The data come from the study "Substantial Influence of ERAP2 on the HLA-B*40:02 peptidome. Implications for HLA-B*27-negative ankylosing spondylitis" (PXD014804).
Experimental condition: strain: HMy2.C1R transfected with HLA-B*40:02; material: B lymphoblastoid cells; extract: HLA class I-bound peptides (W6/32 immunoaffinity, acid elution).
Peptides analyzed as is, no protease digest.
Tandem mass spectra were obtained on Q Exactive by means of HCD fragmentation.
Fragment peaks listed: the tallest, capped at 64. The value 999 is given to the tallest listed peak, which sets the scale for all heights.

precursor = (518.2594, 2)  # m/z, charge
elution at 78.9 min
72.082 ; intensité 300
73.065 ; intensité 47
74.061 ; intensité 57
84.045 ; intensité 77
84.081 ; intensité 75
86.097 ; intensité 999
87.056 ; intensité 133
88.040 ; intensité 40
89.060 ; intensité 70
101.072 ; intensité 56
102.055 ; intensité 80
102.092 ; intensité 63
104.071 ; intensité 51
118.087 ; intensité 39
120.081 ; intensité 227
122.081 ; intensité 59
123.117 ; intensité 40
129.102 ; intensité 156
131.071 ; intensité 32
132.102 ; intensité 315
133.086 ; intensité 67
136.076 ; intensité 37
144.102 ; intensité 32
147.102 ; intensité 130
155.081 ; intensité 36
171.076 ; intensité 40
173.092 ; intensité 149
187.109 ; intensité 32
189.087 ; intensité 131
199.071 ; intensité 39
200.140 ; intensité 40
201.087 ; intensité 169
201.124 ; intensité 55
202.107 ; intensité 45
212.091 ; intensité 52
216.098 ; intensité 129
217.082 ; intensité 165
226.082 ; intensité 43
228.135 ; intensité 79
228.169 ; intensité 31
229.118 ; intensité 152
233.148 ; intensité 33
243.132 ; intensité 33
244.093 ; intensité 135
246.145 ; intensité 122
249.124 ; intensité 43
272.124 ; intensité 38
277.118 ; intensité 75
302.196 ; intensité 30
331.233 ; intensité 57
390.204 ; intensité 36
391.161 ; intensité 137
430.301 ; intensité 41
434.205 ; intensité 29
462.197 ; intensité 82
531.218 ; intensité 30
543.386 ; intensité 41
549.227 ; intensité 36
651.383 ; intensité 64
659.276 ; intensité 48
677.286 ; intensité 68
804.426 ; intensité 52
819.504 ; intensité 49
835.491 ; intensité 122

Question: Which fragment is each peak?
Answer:
  132.102 y1
  246.145 y2
  244.093 b2
  391.161 b3
  462.197 b4
  549.227 b5
  677.286 b6
  228.135 y2-H2O
  229.118 y2-NH3
  226.082 b2-H2O
  531.218 b5-H2O
  659.276 b6-H2O
  87.056 a1
  216.098 a2
  434.205 a4
  249.124 internal EF-CO
  277.118 internal EF
  84.045 E-H2O immonium
  86.097 L/I immonium
  101.072 Q immonium
  102.055 E immonium
  120.081 F immonium

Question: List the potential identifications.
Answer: {"NEFASQINL": "very strong"}